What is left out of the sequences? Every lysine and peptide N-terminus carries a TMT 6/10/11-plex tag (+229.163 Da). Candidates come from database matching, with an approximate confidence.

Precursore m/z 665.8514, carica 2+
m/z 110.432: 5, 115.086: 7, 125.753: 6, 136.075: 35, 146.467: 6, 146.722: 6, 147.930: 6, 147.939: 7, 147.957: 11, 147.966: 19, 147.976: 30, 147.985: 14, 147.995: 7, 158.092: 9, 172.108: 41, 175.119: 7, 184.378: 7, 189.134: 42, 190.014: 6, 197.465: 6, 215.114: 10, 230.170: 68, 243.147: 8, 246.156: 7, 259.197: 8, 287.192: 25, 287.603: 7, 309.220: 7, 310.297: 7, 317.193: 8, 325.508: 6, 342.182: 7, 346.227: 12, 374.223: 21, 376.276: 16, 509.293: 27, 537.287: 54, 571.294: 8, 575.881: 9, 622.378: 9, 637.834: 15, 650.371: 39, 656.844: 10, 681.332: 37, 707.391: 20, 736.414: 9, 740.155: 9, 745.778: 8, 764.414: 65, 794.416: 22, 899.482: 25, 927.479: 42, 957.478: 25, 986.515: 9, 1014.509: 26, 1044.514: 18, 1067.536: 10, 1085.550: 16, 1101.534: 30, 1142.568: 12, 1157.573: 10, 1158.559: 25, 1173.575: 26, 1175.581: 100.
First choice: GSYLGGYSAGR(me)
Match confidence: 90%
Formula: C56[13C]4H92N15[15N]O18; Theoretical neutral mass: 1329.6880 Da; Precursor mass error: +0.2 ppm; Explained intensity: 61%; Source protein: RNA-binding protein 47 (RBM47, Q9XSR3); Position in protein: 398-408; Species: Canis lupus; Precursor neutral mass: 1329.688 Da; Order taken from the database: none
Explained peaks: Imm-Y = 136.075, y1-NH3 = 172.108, y1 = 189.134, whole tag = 230.170, y2 = 246.156, a1 = 259.197, b1 = 287.192, y3 = 317.193, a2 = 346.227, b2 = 374.223, a3 = 509.293, b3 = 537.287, a4 = 622.378, b4 = 650.371, parent-H2O 2+ = 656.844, y7 = 681.332, b5 = 707.391, a6 = 736.414, b6 = 764.414, y8 = 794.416, a7 = 899.482, b7 = 927.479, y9 = 957.478, a8 = 986.515, b8 = 1014.509, y10 = 1044.514, b9-H2O = 1067.536, b9 = 1085.550, b10 = 1142.568

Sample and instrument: Origin (species): Canis lupus familiaris. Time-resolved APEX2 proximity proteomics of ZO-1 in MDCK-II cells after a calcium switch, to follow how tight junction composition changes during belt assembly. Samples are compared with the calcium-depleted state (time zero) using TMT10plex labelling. The sample: strain: MDCK-II. Enzyme used for proteolysis: trypsin. MS instrument: Orbitrap Fusion Lumos.